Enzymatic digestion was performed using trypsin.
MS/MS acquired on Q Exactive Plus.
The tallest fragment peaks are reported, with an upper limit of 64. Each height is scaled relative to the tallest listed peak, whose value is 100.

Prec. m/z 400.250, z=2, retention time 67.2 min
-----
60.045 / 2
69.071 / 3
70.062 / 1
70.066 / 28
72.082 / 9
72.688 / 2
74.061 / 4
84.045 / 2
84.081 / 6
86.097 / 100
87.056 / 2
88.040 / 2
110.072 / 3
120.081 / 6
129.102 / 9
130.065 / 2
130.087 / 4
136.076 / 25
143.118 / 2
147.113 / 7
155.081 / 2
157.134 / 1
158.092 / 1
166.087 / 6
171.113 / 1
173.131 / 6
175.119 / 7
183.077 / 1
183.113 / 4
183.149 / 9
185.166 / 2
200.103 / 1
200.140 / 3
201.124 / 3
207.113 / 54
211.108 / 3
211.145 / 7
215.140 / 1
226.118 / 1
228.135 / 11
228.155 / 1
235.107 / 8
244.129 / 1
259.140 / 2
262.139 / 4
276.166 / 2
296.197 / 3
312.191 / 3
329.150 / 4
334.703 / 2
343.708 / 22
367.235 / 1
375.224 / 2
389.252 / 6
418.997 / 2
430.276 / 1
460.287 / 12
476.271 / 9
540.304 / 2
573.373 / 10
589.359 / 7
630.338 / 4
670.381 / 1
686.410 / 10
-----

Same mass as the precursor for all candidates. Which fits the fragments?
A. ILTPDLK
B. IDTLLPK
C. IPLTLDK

Option C: IPLTLDK.

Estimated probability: 99%
Peaks accounted for:
* 70.066 = imm. P
* 74.061 = imm. T
* 84.081 = imm. K-NH3
* 86.097 = imm. L/I
* 88.040 = imm. D
* 129.102 = y1-H2O
* 130.087 = y1-NH3
* 147.113 = y1
* 183.149 = a2
* 211.145 = b2
* 215.140 = int LT
* 244.129 = y2-H2O
* 262.139 = y2
* 312.191 = int PLT
* 334.703 = y6-H2O(2+)
* 343.708 = y6(2+)
* 375.224 = y3
* 476.271 = y4
* 540.304 = int PLTLD
* 589.359 = y5
* 686.410 = y6